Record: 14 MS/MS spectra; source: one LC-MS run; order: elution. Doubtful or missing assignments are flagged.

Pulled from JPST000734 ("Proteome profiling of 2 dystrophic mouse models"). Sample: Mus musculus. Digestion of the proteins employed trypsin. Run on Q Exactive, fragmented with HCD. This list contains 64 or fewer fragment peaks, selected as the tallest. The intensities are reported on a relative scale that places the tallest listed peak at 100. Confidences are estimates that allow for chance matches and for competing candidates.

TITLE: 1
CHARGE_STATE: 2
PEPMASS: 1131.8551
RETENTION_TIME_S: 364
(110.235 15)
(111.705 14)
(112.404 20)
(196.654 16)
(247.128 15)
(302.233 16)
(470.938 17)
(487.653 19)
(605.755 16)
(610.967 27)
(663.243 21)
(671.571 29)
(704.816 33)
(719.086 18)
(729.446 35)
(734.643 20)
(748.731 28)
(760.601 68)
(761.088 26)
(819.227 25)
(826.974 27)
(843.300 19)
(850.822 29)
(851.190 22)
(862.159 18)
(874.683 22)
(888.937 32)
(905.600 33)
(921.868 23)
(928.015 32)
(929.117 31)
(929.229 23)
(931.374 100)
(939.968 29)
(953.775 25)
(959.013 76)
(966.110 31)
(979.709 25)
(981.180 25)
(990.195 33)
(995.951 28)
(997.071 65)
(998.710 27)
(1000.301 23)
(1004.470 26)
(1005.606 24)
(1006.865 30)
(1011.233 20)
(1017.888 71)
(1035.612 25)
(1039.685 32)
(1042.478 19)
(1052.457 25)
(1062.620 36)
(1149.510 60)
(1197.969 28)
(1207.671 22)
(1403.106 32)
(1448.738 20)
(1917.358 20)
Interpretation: no peptide assigned

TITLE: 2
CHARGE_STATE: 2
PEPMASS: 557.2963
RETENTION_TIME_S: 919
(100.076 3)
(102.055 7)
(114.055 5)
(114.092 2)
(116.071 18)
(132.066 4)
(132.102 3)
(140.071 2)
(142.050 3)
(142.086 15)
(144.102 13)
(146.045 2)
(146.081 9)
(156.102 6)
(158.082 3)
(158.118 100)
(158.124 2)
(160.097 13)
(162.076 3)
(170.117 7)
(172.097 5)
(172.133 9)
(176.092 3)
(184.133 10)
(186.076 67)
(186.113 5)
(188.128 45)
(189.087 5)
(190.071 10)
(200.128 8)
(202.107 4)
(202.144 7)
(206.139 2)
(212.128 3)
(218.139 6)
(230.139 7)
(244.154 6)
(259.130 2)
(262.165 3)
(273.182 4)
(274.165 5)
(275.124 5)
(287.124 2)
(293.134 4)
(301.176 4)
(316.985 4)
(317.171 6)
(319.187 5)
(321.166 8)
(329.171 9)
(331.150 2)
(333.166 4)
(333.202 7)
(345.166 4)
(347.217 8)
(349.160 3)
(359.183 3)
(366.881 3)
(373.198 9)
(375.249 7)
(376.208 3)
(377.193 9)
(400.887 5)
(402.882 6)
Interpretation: no confident match

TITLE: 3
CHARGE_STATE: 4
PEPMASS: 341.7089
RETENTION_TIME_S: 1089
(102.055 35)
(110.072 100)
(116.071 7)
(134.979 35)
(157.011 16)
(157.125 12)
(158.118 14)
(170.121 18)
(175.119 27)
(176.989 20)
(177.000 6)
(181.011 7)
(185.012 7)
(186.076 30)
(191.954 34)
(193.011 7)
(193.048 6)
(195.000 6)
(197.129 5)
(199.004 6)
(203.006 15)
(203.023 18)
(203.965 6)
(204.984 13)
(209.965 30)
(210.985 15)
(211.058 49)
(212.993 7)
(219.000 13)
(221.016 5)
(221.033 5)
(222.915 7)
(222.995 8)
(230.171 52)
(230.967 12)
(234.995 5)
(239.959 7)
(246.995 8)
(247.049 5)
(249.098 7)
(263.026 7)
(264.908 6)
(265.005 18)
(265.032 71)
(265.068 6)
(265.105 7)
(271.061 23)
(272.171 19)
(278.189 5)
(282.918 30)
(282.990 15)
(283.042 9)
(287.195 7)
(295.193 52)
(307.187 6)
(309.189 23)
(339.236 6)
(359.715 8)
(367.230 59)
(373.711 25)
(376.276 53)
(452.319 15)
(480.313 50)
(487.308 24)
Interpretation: no peptide assigned

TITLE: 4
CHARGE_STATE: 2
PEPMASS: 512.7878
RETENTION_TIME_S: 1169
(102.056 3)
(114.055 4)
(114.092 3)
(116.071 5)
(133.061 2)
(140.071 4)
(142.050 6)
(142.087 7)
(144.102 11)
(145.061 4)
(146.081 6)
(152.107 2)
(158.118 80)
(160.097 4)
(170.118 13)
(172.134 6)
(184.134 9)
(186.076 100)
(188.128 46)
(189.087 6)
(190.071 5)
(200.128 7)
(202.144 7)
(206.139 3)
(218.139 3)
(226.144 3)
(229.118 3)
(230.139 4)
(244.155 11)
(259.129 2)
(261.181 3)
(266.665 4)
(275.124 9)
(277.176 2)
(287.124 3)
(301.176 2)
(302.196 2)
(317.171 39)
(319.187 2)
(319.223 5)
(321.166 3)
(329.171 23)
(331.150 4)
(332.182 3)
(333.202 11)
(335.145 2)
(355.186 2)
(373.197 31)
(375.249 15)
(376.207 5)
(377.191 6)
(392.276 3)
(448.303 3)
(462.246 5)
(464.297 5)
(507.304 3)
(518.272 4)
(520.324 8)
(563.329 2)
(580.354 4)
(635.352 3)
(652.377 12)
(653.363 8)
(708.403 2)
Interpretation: none found

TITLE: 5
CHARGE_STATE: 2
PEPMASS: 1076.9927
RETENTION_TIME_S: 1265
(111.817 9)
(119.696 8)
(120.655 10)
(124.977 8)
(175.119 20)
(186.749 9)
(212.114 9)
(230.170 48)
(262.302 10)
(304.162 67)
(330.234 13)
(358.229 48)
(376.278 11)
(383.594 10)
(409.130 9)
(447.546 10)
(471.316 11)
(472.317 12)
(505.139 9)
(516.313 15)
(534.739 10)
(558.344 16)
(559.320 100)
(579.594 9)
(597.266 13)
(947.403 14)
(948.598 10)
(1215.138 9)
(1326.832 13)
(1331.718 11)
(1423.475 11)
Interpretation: (tmt)-QLSSSSGNTDAQAEEDER
Confidence in the match: good
Close rivals: -
PTMs: a TMT 6/10/11-plex tag on the N-terminus; Error: -0.5 ppm; Backbone bonds with an ion: 6 of 17; Taxon: Mus musculus
Ions assigned: 175.119 -> y1; 230.170 -> whole tag; 304.162 -> y2; 330.234 -> a1; 358.229 -> b1; 471.316 -> b2; 558.344 -> b3; 947.403 -> y8

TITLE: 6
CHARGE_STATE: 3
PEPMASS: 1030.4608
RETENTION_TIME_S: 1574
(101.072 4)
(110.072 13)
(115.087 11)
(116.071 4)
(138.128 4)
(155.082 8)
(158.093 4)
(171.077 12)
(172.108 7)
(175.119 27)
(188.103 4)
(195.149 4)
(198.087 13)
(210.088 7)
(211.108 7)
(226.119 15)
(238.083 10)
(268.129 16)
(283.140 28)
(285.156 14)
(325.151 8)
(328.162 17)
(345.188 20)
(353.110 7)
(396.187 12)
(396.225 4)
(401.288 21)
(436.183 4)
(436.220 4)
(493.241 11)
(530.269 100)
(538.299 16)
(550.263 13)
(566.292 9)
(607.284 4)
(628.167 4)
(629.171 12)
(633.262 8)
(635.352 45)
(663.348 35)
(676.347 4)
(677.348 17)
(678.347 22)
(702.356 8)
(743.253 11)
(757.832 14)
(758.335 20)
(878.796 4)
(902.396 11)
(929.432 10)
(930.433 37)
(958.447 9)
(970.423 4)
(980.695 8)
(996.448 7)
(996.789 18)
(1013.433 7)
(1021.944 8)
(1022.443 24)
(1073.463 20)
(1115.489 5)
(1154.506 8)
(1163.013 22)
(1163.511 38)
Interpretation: none found

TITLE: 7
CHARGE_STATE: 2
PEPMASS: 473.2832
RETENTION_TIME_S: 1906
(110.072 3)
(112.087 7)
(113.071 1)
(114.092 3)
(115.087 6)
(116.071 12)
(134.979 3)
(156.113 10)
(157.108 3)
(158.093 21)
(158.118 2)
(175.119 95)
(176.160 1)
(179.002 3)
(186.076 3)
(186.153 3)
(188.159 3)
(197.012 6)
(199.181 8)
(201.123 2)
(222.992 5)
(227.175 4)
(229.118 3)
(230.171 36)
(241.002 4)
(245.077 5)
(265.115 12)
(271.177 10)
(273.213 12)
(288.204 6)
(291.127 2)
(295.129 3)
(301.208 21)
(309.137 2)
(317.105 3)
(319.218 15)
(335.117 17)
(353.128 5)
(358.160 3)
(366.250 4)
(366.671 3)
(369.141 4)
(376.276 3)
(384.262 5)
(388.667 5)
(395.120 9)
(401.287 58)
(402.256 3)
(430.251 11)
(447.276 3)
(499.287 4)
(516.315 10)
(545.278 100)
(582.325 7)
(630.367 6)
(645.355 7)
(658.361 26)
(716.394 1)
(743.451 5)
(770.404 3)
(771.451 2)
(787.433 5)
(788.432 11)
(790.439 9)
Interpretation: no peptide assigned

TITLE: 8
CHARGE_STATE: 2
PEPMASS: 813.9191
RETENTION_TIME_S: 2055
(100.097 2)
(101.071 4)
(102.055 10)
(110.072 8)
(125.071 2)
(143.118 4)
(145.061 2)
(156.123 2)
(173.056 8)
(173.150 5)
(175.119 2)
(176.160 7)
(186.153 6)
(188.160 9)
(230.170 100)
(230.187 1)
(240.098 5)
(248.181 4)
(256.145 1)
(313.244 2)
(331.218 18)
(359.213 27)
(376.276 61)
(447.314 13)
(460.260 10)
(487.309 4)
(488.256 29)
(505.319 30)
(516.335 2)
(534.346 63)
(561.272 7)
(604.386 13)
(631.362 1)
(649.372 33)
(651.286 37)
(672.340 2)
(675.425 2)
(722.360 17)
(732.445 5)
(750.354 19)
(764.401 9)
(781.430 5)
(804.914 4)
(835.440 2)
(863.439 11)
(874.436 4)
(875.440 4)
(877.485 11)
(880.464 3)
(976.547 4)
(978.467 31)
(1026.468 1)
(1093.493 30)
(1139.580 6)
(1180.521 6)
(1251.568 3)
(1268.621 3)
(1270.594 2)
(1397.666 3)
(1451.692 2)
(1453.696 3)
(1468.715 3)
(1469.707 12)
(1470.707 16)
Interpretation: unknown

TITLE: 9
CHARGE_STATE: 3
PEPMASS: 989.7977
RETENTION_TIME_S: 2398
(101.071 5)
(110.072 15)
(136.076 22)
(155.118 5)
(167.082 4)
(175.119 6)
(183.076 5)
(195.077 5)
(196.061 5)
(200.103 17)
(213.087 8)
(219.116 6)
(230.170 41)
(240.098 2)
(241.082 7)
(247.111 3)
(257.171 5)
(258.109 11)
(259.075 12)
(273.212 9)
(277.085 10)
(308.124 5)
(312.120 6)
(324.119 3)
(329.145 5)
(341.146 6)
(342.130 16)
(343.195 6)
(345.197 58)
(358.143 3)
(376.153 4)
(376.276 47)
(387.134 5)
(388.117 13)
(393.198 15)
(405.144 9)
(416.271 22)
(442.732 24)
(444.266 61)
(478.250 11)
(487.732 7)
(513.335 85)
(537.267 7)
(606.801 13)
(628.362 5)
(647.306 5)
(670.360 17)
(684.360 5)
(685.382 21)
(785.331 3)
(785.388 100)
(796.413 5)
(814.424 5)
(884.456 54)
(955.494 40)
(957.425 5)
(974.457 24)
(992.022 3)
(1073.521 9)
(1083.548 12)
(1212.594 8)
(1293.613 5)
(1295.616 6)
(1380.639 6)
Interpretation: (tmt)-DVPEDVAQEM(ox)VESGYVC(cam)EGDHK(tmt)
Confidence in the match: firm
Close rivals: -
PTMs: a TMT 6/10/11-plex tag on the N-terminus, oxidation on M10, carbamidomethylation on C17 and a TMT 6/10/11-plex tag on K22; Error: +1.1 ppm; Backbone bonds with an ion: 17 of 21; Taxon: Mus musculus
Ions assigned: 101.071 -> imm Q; 110.072 -> imm H; 136.076 -> imm Y; 200.103 -> internal AQ; 219.116 -> internal M(ox)V-CO; 230.170 -> whole tag; 240.098 -> internal QE-H2O; 247.111 -> internal M(ox)V; 257.171 -> y2++; 258.109 -> internal QE; 259.075 -> internal EM(ox)-H2O; 277.085 -> internal EM(ox); 308.124 -> internal SGY; 324.119 -> internal PED-H2O; 329.145 -> internal AQE; 342.130 -> internal PED; 343.195 -> y4++; 345.197 -> b1; 358.143 -> internal EM(ox)V-H2O; 376.153 -> internal EM(ox)V; 376.276 -> y1; 387.134 -> internal QEM(ox)-H2O; 405.144 -> internal QEM(ox); 416.271 -> a2; 444.266 -> b2; 487.732 -> y6++; 513.335 -> y2; 537.267 -> y7++; 628.362 -> y3; 647.306 -> y9++; 670.360 -> b4; 685.382 -> y4; 785.388 -> b5; 796.413 -> y5-H2O; 814.424 -> y5; 884.456 -> b6; 955.494 -> b7; 957.425 -> y6-NH3; 974.457 -> y6; 1073.521 -> y7; 1083.548 -> b8; 1212.594 -> b9; 1293.613 -> y9; 1380.639 -> y10

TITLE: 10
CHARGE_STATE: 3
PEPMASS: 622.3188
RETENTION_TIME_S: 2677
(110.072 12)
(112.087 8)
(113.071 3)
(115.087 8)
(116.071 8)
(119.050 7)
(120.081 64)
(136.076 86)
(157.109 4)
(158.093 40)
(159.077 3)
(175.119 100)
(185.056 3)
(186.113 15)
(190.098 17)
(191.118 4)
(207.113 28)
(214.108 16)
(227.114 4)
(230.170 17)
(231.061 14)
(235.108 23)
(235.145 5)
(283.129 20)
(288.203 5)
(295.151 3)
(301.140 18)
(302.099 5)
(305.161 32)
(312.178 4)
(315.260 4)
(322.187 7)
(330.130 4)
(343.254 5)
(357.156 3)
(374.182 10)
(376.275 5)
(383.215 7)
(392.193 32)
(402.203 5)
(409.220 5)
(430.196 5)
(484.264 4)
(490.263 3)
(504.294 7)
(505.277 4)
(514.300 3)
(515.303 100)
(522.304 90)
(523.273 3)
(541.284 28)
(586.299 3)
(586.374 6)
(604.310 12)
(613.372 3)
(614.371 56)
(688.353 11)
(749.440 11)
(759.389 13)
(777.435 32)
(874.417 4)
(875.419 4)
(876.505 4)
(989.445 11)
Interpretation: unassigned

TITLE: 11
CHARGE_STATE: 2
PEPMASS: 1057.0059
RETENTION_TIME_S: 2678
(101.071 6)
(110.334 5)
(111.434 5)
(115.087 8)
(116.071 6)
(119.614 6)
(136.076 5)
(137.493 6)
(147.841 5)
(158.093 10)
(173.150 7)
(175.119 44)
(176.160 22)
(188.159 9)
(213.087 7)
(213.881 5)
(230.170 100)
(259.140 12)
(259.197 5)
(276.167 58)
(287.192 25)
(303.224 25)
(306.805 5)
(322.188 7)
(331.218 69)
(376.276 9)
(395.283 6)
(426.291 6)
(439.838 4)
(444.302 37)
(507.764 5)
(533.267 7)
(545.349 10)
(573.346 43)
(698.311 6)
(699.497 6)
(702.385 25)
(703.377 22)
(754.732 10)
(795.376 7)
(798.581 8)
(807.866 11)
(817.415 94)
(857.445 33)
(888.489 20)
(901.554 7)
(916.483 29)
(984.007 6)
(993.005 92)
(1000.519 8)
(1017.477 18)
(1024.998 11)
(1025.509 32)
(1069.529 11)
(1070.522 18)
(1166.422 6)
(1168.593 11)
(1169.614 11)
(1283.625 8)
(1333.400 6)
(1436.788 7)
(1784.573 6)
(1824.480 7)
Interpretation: (tmt)-TLEEDVM(ox)EAM(ox)GIQETR
Confidence in the match: firm
Close rivals: -
PTMs: a TMT 6/10/11-plex tag on the N-terminus, oxidation on M7 and oxidation on M10; Error: +2.6 ppm; Backbone bonds with an ion: 10 of 15; Taxon: Mus musculus
Ions assigned: 101.071 -> imm Q; 158.093 -> y1-NH3; 175.119 -> y1; 230.170 -> whole tag; 259.140 -> y2-NH3; 276.167 -> y2; 303.224 -> a1; 331.218 -> b1; 426.291 -> b2-H2O; 444.302 -> b2; 533.267 -> y4; 545.349 -> a3; 573.346 -> b3; 702.385 -> b4; 703.377 -> y6; 817.415 -> b5; 857.445 -> y8-CH4SO; 888.489 -> a6; 916.483 -> b6; 1024.998 -> precursor-CH4SO++

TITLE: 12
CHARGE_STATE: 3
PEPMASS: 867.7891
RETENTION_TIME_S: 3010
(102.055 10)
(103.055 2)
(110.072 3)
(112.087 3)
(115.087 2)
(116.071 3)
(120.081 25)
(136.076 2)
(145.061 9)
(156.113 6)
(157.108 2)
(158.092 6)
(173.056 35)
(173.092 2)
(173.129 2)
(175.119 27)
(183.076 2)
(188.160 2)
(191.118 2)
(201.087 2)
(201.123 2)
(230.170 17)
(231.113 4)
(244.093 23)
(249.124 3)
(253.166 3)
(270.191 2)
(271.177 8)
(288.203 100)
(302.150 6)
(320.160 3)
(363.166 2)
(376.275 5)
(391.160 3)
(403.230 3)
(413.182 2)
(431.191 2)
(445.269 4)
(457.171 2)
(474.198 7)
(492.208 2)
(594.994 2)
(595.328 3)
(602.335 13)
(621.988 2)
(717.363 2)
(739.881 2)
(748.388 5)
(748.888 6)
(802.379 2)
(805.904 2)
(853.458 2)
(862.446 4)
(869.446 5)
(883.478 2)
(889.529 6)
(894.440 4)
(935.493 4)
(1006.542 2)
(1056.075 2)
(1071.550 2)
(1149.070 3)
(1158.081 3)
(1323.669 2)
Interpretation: unknown

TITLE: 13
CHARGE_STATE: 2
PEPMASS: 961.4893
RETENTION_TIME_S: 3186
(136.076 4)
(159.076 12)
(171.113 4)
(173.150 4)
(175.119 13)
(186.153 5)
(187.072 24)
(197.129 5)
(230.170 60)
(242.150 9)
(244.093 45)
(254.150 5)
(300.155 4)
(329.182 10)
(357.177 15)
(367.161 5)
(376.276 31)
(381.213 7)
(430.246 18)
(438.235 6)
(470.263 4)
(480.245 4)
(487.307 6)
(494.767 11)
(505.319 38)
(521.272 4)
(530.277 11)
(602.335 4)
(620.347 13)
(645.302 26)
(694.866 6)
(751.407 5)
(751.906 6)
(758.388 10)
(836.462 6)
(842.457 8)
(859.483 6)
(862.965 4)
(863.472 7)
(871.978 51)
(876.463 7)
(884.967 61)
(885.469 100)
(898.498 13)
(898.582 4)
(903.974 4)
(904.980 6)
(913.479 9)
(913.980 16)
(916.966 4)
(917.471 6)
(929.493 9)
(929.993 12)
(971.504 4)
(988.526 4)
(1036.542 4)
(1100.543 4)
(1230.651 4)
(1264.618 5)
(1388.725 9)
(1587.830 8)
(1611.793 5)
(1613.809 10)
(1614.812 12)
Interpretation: unassigned

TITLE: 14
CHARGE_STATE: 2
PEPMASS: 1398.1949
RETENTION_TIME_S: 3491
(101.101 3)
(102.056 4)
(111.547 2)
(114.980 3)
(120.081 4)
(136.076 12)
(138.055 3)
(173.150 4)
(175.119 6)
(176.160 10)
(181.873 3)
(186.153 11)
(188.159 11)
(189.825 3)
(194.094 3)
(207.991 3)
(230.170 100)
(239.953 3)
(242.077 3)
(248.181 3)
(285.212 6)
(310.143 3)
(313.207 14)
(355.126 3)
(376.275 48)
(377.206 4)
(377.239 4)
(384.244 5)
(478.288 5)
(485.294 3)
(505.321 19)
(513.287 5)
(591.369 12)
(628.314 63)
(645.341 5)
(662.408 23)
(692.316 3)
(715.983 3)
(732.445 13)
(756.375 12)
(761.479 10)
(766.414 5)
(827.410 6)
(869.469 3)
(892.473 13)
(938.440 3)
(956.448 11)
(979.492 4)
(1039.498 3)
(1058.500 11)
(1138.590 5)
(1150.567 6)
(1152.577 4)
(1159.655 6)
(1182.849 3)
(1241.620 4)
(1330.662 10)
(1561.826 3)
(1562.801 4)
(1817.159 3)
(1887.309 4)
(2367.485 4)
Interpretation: (tmt)-M(ox)AEDQAETIANLIEEC(cam)GGLEK(tmt)
Confidence in the match: good
Close rivals: -
PTMs: a TMT 6/10/11-plex tag on the N-terminus, oxidation on M1, carbamidomethylation on C16 and a TMT 6/10/11-plex tag on K21; Error: -0.6 ppm; Backbone bonds with an ion: 8 of 20; Taxon: Mus musculus
Ions assigned: 102.056 -> imm E; 230.170 -> whole tag; 376.275 -> y1; 377.206 -> b1; 384.244 -> b2-CH4SO; 505.321 -> y2; 513.287 -> b3-CH4SO; 628.314 -> b4-CH4SO; 692.316 -> b4; 732.445 -> y5; 756.375 -> b5-CH4SO; 827.410 -> b6-CH4SO; 892.473 -> y6; 1150.567 -> y8; 1241.620 -> b10-CH4SO; 1561.826 -> y12